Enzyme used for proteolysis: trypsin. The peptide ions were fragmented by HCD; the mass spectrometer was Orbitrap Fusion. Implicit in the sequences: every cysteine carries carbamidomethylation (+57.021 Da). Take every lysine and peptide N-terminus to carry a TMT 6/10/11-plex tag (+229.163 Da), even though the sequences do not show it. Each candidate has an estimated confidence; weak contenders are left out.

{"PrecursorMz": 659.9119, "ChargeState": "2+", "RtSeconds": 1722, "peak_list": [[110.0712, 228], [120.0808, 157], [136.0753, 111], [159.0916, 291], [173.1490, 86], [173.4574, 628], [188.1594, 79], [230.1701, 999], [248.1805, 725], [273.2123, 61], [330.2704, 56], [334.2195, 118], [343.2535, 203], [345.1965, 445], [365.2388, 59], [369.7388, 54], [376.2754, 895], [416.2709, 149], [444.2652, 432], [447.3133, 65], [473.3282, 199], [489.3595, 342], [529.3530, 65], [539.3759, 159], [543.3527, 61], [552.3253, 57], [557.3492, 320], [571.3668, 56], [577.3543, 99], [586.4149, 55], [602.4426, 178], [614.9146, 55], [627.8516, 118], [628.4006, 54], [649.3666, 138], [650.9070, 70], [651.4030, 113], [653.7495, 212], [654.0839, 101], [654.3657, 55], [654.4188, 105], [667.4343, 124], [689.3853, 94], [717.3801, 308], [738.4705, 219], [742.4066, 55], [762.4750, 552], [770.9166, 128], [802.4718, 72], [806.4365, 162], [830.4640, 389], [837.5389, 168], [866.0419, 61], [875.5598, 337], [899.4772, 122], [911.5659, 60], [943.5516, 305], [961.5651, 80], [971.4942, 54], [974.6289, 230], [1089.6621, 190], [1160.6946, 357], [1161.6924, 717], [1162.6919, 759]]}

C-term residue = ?
Residue: lysine (K).

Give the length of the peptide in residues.
It has 7 residues.

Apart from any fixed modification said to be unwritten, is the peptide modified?
No, nothing to report.

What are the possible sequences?
DVICLIK (firm)

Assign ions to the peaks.
| m/z | ion |
|---|---|
| 230.1701 | intact tag |
| 345.1965 | b1 |
| 376.2754 | y1 |
| 416.2709 | a2 |
| 444.2652 | b2 |
| 489.3595 | y2 |
| 529.3530 | a3 |
| 557.3492 | b3 |
| 602.4426 | y3 |
| 650.9070 | precursor-H2O²⁺ |
| 651.4030 | precursor-NH3²⁺ |
| 689.3853 | a4 |
| 717.3801 | b4 |
| 762.4750 | y4 |
| 802.4718 | a5 |
| 830.4640 | b5 |
| 875.5598 | y5 |
| 943.5516 | b6 |
| 974.6289 | y6 |

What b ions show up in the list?
b1, b2, b3, b4, b5 and b6.

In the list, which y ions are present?
y1, y2, y3, y4, y5 and y6.

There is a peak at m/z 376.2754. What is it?
You are looking at y1 at m/z 376.2754, which corresponds to the last residue (K), charge 1+.